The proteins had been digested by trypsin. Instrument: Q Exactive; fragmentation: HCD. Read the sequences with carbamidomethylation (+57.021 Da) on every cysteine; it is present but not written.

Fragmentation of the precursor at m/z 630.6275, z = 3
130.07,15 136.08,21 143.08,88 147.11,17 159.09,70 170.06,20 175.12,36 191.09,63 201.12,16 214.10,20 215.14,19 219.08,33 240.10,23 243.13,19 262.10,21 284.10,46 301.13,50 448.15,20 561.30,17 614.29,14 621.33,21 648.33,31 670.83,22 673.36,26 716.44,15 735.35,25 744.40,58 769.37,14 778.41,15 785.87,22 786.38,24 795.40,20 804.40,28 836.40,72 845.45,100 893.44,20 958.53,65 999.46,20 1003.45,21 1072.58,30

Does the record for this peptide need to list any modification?
Yes. To be listed: oxidation on M12.

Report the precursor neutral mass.
1888.861 Da, from (m/z − 1.00728) × 3.

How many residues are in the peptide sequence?
16 residues in total.

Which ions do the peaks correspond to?
y14^2 836.40
a2 191.09
b2 219.08
y14-64^2 804.40
y12^2 735.35
y13^2 13C 786.38
y13^2 785.87
y11^2 670.83
y8 999.46
y1 147.11
y6 769.37
y10^2 614.29

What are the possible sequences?
SMTTELEVTEGM[+15.9949]RFDK, confident, 99%